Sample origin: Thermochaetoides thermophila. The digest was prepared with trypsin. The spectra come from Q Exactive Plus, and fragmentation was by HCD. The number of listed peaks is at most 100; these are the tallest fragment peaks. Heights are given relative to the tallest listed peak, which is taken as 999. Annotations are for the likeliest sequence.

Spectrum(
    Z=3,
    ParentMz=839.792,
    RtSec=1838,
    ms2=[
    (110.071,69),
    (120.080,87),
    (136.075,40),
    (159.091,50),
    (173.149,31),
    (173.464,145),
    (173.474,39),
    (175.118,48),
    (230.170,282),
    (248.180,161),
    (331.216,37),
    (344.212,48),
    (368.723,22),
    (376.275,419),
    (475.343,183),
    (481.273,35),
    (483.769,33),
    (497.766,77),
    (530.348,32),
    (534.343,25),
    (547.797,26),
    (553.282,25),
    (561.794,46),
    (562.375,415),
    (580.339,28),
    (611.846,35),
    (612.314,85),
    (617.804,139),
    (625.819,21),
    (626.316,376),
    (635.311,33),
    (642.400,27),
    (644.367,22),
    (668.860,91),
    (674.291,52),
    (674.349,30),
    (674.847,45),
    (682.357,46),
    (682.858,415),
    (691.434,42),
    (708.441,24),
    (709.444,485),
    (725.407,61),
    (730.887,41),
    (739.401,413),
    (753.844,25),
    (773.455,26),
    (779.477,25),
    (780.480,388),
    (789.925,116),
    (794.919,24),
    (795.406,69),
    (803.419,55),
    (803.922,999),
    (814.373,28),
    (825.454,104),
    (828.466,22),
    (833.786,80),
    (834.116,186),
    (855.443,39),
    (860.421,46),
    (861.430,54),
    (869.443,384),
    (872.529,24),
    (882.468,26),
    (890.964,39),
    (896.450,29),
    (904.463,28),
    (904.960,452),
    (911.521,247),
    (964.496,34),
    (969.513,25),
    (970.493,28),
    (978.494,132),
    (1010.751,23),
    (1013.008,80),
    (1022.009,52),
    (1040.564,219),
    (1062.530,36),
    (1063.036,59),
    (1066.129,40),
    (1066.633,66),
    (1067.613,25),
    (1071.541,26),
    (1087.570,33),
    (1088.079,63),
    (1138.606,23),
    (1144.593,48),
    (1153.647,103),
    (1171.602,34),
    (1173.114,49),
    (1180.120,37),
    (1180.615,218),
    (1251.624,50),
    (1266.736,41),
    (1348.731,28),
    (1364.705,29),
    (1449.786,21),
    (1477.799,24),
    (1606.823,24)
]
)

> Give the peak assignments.
376.275 → y(1)
475.343 → y(2)
562.375 → y(3)
709.444 → y(4)
780.480 → y(5)
911.521 → y(6)
1040.564 → y(7)
1153.647 → y(8)
1266.736 → y(9)
969.513 → y(14)++
1087.570 → y(16)++
344.212 → b(1)
481.273 → b(2)
580.339 → b(3)
368.723 → b(4)++
497.766 → b(6)++
561.794 → b(7)++
1251.624 → b(8)
626.316 → b(8)++
1364.705 → b(9)
682.858 → b(9)++
1477.799 → b(10)
739.401 → b(10)++
1606.823 → b(11)
803.922 → b(11)++
869.443 → b(12)++
904.960 → b(13)++
978.494 → b(14)++
1022.009 → b(15)++
1071.541 → b(16)++
691.434 → y(4)-H2O
553.282 → b(7)-NH3++
617.804 → b(8)-NH3++
674.349 → b(9)-NH3++
730.887 → b(10)-NH3++
794.919 → b(11)-H2O++
795.406 → b(11)-NH3++
896.450 → b(13)-NH3++
1013.008 → b(15)-H2O++
1062.530 → b(16)-H2O++
1063.036 → b(16)-NH3++
833.786 → parent-H2O+++
834.116 → parent-NH3+++
110.071 → imm(H)
120.080 → imm(F)
230.170 → intact tag
674.847 → b(9)-NH3++ 13C
1088.079 → y(16)++ 13C

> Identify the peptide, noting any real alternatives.
(tmt)-NHVREEQELLEMAFSVK(tmt)
Probability correct: 0.90

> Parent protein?
2-oxoglutarate dehydrogenase, mitochondrial (CTHT_0001270, G0RZ09, Chaetomium thermophilum), residues 1019 to 1035.

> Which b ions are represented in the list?
b1, b2, b3, b4, b6, b7, b8, b9, b10, b11, b12, b13, b14, b15 and b16.

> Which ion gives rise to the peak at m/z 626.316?
The ion b(8)++ accounts for m/z 626.316: the first 8 residues (NHVREEQE), charge 2+.

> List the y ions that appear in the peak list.
y1, y2, y3, y4, y5, y6, y7, y8, y9, y14 and y16.